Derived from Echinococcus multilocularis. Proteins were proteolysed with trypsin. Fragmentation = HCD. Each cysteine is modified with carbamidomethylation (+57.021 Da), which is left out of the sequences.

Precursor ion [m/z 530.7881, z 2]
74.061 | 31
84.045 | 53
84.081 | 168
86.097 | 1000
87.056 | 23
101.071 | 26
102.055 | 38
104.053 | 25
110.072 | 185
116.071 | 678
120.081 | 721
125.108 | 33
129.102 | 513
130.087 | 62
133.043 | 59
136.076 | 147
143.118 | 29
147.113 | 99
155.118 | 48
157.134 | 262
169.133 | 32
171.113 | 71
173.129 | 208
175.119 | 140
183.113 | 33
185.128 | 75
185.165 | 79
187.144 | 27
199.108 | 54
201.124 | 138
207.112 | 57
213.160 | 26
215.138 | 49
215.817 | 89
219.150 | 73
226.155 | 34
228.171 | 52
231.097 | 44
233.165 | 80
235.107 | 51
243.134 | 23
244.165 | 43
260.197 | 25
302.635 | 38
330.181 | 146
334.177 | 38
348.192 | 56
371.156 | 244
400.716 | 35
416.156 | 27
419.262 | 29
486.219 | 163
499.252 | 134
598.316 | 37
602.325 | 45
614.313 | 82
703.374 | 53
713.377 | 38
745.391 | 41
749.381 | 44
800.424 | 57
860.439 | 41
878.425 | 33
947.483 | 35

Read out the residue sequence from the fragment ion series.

With a charge of 2+, the precursor at m/z 530.7881 amounts to 1059.562 Da as a neutral molecule.

Here is the y series, read from the C-terminus and starting from water plus a proton (19.018):
y1 116.071: +97.053 = P
y2 231.097: +115.026 = D
y? 486.219: +255.122 = a gap (residues unknown)
y? 614.313: +128.094 = K
y? 713.377: +99.064 = V
y? 947.483: +234.106 = a gap that fits A + Y, or F + S, or H + P (order open)
The whole peptide (MH+) lies 113.09 above the last y ion, matching L/I

The b series is read from the N-terminus and starts from a proton (1.007):
b2 201.124: +200.117 = a gap that fits L/I + S, or T + V (order open)
b3 348.192: +147.068 = F

The complement of y 947.483 lies 87.03 from b 201.124: S

So far the sequence reads LSFVK[255.122]DP, with masses in place of the unread parts. I and L are not distinguished.

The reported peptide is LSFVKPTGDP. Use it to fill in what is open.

255.122: PTG, 255.122 by calculation
Its calculated mass is 1059.560 Da, and the precursor gives 1059.562.

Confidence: secure, 99%
Peak identities:
* 116.071 = y1
* 231.097 = y2
* 486.219 = y5
* 614.313 = y6
* 713.377 = y7
* 947.483 = y9
* 201.124 = b2
* 348.192 = b3
* 371.156 = y4-H2O
* 183.113 = b2-H2O
* 330.181 = b3-H2O
* 173.129 = a2
* 171.113 = PT-CO internal
* 199.108 = PT internal
* 207.112 = SF-CO internal
* 226.155 = KP internal
* 228.171 = VK internal
* 235.107 = SF internal
* 334.177 = SFV internal
* 74.061 = imm. T
* 84.081 = imm. K-NH3
* 86.097 = imm. L/I
* 120.081 = imm. F